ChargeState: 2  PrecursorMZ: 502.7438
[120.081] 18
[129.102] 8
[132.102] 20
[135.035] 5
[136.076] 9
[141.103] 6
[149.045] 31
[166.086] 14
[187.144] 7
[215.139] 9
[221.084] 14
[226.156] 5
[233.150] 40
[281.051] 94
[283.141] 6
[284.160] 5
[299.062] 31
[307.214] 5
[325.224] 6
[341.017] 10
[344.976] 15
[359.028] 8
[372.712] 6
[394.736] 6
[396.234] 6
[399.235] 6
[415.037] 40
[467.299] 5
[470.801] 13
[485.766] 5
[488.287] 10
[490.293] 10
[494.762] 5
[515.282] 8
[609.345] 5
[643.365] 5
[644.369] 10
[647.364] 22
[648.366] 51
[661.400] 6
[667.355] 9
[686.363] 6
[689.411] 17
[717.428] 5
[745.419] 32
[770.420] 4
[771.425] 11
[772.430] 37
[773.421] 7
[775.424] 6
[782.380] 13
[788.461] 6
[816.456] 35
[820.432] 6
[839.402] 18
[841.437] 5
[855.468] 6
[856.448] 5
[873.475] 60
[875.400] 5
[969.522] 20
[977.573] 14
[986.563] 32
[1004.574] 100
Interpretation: REIGPNDGF (probable, 90%)
Formula: C43H65N13O15 | Share of listed intensity explained: 7% | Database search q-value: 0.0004 | Protein's organism: Homo sapiens | Order not shown by the fragments: R1-I3, G4-N6
Explained peaks:
[120.081] 18 (imm F)
[129.102] 8 (unknown)
[132.102] 20 (unknown)
[135.035] 5 (unknown)
[136.076] 9 (unknown)
[141.103] 6 (unknown)
[149.045] 31 (unknown)
[166.086] 14 (y1)
[187.144] 7 (unknown)
[215.139] 9 (unknown)
[221.084] 14 (unknown)
[226.156] 5 (unknown)
[233.150] 40 (unknown)
[281.051] 94 (unknown)
[283.141] 6 (unknown)
[284.160] 5 (unknown)
[299.062] 31 (unknown)
[307.214] 5 (unknown)
[325.224] 6 (unknown)
[341.017] 10 (unknown)
[344.976] 15 (unknown)
[359.028] 8 (unknown)
[372.712] 6 (unknown)
[394.736] 6 (unknown)
[396.234] 6 (unknown)
[399.235] 6 (b3)
[415.037] 40 (unknown)
[467.299] 5 (unknown)
[470.801] 13 (unknown)
[485.766] 5 (unknown)
[488.287] 10 (unknown)
[490.293] 10 (unknown)
[494.762] 5 (unknown)
[515.282] 8 (unknown)
[609.345] 5 (unknown)
[643.365] 5 (unknown)
[644.369] 10 (unknown)
[647.364] 22 (unknown)
[648.366] 51 (unknown)
[661.400] 6 (unknown)
[667.355] 9 (b6)
[686.363] 6 (unknown)
[689.411] 17 (unknown)
[717.428] 5 (unknown)
[745.419] 32 (unknown)
[770.420] 4 (unknown)
[771.425] 11 (unknown)
[772.430] 37 (unknown)
[773.421] 7 (unknown)
[775.424] 6 (unknown)
[782.380] 13 (b7)
[788.461] 6 (unknown)
[816.456] 35 (unknown)
[820.432] 6 (unknown)
[839.402] 18 (b8)
[841.437] 5 (unknown)
[855.468] 6 (unknown)
[856.448] 5 (unknown)
[873.475] 60 (unknown)
[875.400] 5 (unknown)
[969.522] 20 (unknown)
[977.573] 14 (unknown)
[986.563] 32 (unknown)
[1004.574] 100 (unknown)
Another precursor seems to contribute: KPVYPGQTL, 2+, precursor 501.79. Ions: 132.102 = y1, 226.156 = b2, 233.150 = y2, 325.224 = b3, 488.287 = b4, 515.282 = y5, 770.420 = b7

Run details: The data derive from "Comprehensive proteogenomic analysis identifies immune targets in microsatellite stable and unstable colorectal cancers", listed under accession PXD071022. The biological source of the sample is Homo sapiens. Conditions of this sample: material: primary tumor tissue (colon); clinical group: colorectal adenocarcinoma; extract: HLA class I peptides (W6/32 immunoprecipitation). Digestion: none; peptides measured without protease treatment. Mass spectrometer used: Orbitrap Ascend.